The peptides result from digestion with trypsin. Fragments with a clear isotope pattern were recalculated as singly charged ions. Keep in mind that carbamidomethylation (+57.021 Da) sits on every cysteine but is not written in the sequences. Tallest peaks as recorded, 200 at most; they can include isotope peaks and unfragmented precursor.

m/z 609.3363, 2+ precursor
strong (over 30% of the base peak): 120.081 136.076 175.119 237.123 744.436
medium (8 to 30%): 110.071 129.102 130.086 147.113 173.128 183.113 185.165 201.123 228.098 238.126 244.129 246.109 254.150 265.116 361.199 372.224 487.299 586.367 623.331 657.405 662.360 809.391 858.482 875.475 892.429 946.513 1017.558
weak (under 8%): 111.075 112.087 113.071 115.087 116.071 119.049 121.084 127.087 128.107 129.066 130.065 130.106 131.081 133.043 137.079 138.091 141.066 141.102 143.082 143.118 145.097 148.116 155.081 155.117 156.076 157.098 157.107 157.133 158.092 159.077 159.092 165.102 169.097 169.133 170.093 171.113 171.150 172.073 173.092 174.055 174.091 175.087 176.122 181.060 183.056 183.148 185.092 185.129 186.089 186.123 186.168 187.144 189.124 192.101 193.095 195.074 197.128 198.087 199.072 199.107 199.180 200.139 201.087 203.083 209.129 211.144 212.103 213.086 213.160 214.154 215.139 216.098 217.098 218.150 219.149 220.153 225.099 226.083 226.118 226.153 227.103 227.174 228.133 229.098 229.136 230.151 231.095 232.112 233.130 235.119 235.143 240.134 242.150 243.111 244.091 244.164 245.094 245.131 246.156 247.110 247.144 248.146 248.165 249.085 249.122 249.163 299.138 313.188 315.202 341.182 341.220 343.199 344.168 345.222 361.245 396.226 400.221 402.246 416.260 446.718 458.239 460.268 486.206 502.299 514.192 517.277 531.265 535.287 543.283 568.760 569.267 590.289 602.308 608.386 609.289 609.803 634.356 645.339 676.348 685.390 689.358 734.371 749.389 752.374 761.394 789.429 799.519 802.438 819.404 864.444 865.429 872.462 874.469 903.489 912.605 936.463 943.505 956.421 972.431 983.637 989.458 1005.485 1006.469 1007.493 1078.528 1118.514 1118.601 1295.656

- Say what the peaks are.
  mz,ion
175.119,y1+
246.156,y2+
345.222,y3+
416.260,y4+
487.299,y5+
586.367,y6+
657.405,y7+
744.436,y8+
875.475,y9+
946.513,y10+
1017.558,y11+
1118.601,y12+
201.123,b2+
343.199,b4+
157.107,y1-H2O+
158.092,y1-NH3+
183.113,b2-H2O+
254.150,b3-H2O+
173.128,a2+
244.164,a3+
315.202,a4+
226.118,internal TAA-H2O
242.150,internal AVA
244.129,internal TAA
313.188,internal AVAA
341.220,internal VAAV
112.087,immonium R-NH3
176.122,y1+ 13C
245.131,internal TAA 13C

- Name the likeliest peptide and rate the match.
  1. VTAAMSAVAAVAR	firm

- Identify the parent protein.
  SFRICE_009718 (SFRICE_009718, A0A2H1VLI5, Spodoptera frugiperda), residues 490 to 502 (other genes whose proteins hold it: 2).

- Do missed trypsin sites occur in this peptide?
  No, none.

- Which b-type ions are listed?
  b2 and b4.